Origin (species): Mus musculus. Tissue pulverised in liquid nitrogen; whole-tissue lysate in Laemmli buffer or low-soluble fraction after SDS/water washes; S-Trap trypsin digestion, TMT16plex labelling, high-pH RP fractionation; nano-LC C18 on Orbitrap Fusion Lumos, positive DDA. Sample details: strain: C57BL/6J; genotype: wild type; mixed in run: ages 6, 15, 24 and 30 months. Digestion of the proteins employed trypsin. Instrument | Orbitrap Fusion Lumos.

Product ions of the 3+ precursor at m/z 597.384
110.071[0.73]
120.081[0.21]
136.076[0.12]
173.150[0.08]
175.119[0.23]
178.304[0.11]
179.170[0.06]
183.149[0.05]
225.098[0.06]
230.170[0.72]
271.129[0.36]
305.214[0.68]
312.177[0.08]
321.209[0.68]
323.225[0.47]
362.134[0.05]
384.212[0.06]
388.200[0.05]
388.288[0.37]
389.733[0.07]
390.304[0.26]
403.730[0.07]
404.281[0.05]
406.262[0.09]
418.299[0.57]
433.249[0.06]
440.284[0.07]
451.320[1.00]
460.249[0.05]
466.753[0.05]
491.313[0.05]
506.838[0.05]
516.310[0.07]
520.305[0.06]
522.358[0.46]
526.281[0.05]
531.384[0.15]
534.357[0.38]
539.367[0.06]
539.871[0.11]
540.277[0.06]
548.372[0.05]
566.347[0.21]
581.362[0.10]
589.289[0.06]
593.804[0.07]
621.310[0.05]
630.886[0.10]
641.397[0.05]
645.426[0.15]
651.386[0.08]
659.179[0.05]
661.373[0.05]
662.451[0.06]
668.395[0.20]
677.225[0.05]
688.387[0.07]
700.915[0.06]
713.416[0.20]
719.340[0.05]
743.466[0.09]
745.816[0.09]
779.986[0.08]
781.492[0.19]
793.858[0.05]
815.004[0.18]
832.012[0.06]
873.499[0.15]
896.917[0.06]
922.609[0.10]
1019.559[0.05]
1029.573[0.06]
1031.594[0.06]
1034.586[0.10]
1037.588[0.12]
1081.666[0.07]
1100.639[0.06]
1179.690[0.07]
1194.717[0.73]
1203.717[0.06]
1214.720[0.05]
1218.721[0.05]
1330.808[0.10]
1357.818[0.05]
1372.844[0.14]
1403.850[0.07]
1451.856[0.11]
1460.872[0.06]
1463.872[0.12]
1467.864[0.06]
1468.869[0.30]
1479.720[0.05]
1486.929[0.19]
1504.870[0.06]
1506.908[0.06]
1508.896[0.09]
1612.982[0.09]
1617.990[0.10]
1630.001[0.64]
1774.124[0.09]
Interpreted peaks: 451.320 y1, 566.347 y2, 713.416 y3, 1372.844 y6, 418.299 b1, 531.384 b2, 645.426 b3, 539.367 b4²⁺, 390.304 a1, 120.081 imm F, 305.214 cleaved tag
Ranking:
1) [TMTpro]-LLNK[TMTpro]FDK[TMTpro] (confident)
Modified residues: a TMTpro tag on the N-terminus, a TMTpro tag on K4 and a TMTpro tag on K7
Monoisotopic mass: 1789.1283 Da
Explained intensity: 23%
Bonds covered: 6 of 6
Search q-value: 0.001